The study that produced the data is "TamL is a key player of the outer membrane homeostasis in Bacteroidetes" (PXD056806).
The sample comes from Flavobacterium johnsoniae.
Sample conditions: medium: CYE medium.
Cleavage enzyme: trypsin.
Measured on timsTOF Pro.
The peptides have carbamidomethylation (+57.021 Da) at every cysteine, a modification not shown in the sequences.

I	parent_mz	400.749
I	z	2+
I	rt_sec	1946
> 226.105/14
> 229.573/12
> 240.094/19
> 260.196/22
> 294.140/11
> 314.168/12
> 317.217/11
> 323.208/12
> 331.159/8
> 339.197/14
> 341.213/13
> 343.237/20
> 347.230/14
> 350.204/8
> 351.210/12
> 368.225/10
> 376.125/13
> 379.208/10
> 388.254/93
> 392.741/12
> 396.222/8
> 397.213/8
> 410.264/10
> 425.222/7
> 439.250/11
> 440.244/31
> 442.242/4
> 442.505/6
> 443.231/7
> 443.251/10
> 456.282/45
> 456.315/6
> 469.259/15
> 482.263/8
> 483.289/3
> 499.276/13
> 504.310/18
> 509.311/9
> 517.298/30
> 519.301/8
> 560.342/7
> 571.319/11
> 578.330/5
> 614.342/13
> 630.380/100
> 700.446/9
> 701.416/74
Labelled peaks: 260.196 [y2] | 314.168 [int. ALE] | 317.217 [y3] | 351.210 [y7^2] | 388.254 [y4] | 517.298 [y5] | 630.380 [y6] | 701.416 [y7]
Putative peptide: VALEAGLK - 99%
Modified residues: none; Formula: C36H65N9O11; Calculated mass: 799.4804 Da; Explained intensity: 43%; Bonds covered: 6 of 7; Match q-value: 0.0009; From protein: Small ribosomal subunit protein uS11 (rpsK, A5FN17); Protein positions: 71-78; Species: Flavobacterium johnsoniae; Observed mass: 799.483 Da; Order not fixed by the main ion series: L7-K8